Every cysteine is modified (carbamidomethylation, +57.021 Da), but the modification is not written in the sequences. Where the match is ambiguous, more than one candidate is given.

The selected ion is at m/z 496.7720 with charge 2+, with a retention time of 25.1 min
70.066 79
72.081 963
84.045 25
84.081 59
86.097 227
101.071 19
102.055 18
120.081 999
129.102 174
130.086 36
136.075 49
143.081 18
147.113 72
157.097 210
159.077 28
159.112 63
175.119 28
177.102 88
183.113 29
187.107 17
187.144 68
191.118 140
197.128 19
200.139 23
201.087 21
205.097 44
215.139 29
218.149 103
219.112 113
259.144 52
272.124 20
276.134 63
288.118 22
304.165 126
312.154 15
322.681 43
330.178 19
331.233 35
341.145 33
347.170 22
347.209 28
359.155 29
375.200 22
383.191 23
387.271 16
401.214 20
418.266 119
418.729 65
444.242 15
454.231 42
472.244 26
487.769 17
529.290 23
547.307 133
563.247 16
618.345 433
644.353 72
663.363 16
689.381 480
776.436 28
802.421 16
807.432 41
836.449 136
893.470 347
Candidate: VGFAAESIAK
Reliability: confident, 99%
Chemical formula: C45H73N11O14 | Error: -4.4 ppm | Backbone bonds with an ion: 9 of 9 | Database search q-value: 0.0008 | Measured neutral mass: 991.529 Da | Order not shown by the fragments: none
Labelled peaks:
70.066 79 ?
72.081 963 immonium V
84.045 25 immonium E-18
84.081 59 immonium K-17
86.097 227 immonium L/I
101.071 19 ?
102.055 18 immonium E
120.081 999 immonium F
129.102 174 a2
130.086 36 y1-17
136.075 49 ?
143.081 18 int. AA
147.113 72 y1
157.097 210 b2
159.077 28 ?
159.112 63 ?
175.119 28 ?
177.102 88 int. GF-28
183.113 29 ?
187.107 17 ?
187.144 68 ?
191.118 140 int. FA-28
197.128 19 ?
200.139 23 y2-18
201.087 21 int. AE
205.097 44 int. GF
215.139 29 ?
218.149 103 y2
219.112 113 int. FA
259.144 52 ?
272.124 20 int. AAE
276.134 63 int. GFA
288.118 22 int. AES
304.165 126 b3
312.154 15 ?
322.681 43 ?
330.178 19 ?
331.233 35 y3
341.145 33 ?
347.170 22 int. GFAA
347.209 28 a4
359.155 29 int. AAES
375.200 22 b4
383.191 23 ?
387.271 16 ?
401.214 20 ?
418.266 119 y4
418.729 65 y8^2
444.242 15 ?
454.231 42 ?
472.244 26 ?
487.769 17 parent-18^2
529.290 23 ?
547.307 133 y5
563.247 16 ?
618.345 433 y6
644.353 72 ?
663.363 16 ?
689.381 480 y7
776.436 28 ?
802.421 16 ?
807.432 41 ?
836.449 136 y8
893.470 347 y9

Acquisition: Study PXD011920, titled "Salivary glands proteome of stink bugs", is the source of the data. Experimental condition: material: salivary glands (mature females); extract: soluble protein, trypsin digest. Cleaved with trypsin. Instrument | Q Exactive Plus.